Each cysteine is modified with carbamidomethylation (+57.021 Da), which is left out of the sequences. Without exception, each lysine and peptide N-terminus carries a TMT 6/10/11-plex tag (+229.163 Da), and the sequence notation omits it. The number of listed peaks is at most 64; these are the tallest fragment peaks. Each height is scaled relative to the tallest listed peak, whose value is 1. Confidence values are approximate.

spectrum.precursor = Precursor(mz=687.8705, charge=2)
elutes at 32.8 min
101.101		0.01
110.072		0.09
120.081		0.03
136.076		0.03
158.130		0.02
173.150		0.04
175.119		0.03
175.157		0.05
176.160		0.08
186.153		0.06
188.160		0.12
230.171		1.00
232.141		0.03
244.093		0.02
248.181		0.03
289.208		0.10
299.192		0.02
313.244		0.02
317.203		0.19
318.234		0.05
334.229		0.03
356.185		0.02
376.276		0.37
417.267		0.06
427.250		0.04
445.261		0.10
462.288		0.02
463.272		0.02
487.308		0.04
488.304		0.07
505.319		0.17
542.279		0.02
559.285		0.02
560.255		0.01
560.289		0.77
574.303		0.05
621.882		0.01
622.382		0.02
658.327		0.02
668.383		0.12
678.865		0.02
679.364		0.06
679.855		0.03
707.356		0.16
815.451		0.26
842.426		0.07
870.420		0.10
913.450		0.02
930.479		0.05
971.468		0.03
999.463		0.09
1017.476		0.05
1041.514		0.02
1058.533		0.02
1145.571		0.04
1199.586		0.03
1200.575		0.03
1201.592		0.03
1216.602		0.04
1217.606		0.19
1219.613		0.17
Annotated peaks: y1 +K (376.276), y2 +E (505.319), y3 +Y (668.383), y4 +F (815.451), y5 +D (930.479), y6 +Q (1058.533), b1 +S (317.203), b2 +Q (445.261), b3 +D (560.289), b4 +F (707.356), b5 +Y (870.420), b6 +E (999.463), y2-H2O (487.308), y5-NH3 (913.450), y6-NH3 (1041.514), b2-H2O (427.250), b3-H2O (542.279), a1 (289.208), a2 (417.267), a4 (679.364), a5 (842.426), a6 (971.468), precursor-H2O++ (678.865), internal-QD (244.093), imm(F) (120.081), imm(Y) (136.076), intact tag (230.171)
Top hit: SQDFYEK - confident, 99%
Formula: C57[13C]8H97N11[15N]2O19
Theoretical neutral mass: 1373.7233 Da
Error: +2.3 ppm
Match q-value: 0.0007
From protein: NADH dehydrogenase [ubiquinone] 1 alpha subcomplex assembly factor 2 (Ndufaf2, Q59J78)
Position in protein: 102-108
Neutral mass: 1373.726 Da

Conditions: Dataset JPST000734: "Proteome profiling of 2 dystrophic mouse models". The material is from Mus musculus. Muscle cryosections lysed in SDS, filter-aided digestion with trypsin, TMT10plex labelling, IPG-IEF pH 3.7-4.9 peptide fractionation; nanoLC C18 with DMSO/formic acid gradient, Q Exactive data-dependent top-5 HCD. Recorded for this sample: strain: C57BL/6 background; material: tibialis anterior muscle; health: mixed: healthy and Duchenne muscular dystrophy models; multiplexed genotypes: wild type, mdx, mdx52 (3 mice each); fraction: IEF fraction 43. enzyme=trypsin. The mass spectrometer used was Q Exactive, with HCD as the fragmentation method.